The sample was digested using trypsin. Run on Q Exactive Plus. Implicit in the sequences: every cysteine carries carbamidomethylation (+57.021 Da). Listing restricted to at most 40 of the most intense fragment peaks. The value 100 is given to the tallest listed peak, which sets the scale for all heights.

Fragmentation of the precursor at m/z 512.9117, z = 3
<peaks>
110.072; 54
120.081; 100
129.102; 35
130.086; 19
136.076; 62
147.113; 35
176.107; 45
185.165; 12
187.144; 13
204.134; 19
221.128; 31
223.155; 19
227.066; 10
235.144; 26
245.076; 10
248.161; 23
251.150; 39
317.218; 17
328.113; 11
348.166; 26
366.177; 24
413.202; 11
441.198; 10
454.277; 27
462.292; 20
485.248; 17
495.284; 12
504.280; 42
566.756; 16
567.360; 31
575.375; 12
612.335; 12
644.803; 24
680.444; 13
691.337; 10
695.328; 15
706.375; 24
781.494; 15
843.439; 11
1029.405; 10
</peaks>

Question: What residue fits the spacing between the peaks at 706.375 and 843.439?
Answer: The spacing of 137.064 matches histidine (H), whose residue mass is 137.059.

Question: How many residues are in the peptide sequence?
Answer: 13 residues in total.

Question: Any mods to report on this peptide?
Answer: None to report.

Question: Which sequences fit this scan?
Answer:
#1 FTGVCEHPDAYIK (prob. 0.99)

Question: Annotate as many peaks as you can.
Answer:
147.113: y(1)
706.375: y(6)
843.439: y(7)
566.756: y(9)(2+)
644.803: y(11)(2+)
695.328: y(12)(2+)
129.102: y(1)-18
130.086: y(1)-17
221.128: a(2)
110.072: imm H
120.081: imm F
136.076: imm Y

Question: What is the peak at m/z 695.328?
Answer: m/z 695.328 is y(12)(2+): the last 12 residues (TGVCEHPDAYIK), charge 2+.

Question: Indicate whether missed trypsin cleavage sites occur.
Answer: No.

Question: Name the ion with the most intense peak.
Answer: What appears at m/z 120.081 is imm F, namely the immonium ion of phenylalanine.